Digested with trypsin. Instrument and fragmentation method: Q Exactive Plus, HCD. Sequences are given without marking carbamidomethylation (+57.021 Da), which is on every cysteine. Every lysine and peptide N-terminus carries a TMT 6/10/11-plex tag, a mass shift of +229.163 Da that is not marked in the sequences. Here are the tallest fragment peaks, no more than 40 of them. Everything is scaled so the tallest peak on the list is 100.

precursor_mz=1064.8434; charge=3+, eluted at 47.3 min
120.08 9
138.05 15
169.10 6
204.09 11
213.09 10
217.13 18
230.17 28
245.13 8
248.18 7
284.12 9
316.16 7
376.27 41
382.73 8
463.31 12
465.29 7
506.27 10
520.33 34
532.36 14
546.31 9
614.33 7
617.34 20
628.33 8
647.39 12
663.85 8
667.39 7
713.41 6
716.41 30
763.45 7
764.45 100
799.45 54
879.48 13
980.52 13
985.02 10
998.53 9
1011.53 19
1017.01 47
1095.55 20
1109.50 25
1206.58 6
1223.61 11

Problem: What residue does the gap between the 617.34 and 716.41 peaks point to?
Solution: For a gap of 99.07, the match is valine (V), with residue mass 99.07.

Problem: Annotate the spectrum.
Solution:
376.27	y1+
463.31	y2+
520.33	y3+
667.39	y4+
764.45	y5+
382.73	y5++
879.48	y6+
980.52	y7+
1095.55	y8+
1223.61	y9+
546.31	b3+
617.34	b4+
716.41	b5+
1109.50	b8+
799.45	b6-H3PO4+
1011.53	b8-H3PO4+
213.09	int PD
217.13	int PF-CO
245.13	int PF
316.16	int PFA
120.08	immonium F
230.17	tag ion

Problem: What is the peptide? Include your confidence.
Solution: TTNAVT[Phospho]PDPFASSSGNLQDTDPFGSK
Probability: 0.99
Close rivals: -

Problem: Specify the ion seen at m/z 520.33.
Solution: It is y3+ at m/z 520.33: the last 3 residues (GSK), charge 1+.